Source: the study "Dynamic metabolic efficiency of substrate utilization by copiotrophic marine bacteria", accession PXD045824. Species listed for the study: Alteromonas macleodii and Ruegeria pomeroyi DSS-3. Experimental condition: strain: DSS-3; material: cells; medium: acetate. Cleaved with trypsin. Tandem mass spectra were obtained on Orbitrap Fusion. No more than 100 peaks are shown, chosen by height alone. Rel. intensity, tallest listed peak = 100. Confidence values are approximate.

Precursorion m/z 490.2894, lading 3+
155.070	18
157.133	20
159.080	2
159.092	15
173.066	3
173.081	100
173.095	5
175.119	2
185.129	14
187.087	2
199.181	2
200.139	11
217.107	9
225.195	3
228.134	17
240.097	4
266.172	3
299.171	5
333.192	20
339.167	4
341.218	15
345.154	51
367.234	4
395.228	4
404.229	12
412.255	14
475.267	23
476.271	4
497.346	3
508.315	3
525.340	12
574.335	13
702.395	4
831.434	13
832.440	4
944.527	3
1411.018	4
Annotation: 333.19 = y2 +WK, 404.23 = y3 +A, 475.27 = y4 +A, 574.34 = y5 +V, 702.40 = y6 +Q, 831.43 = y7 +E, 944.53 = y8 +I, 185.13 = b2 +AL, 412.26 = b4 +LN, 525.34 = b5 +L, 395.23 = b4-17, 508.32 = b5-17, 157.13 = a2, 497.35 = a5, 299.17 = int QVA, 341.22 = int LLN, 159.09 = immonium W, 476.27 = y4 13C, 832.44 = y7 13C
ID: ALLNLIEQVAAWK
Confidence in the match: 99%
Chemical formula: C69H113N17O18
Monoisotopic mass: 1467.8449 Da
Mass error: +1.0 ppm
Cleavages seen: 9 of 12
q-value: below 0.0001
From protein: Replication-associated recombination protein A (SPO0515, Q5LW28)
Residues: 210-222
Species: Ruegeria pomeroyi
Neutral mass: 1467.846 Da
Residues whose order the peaks leave open: A1-L2, L3-N4, W12-K13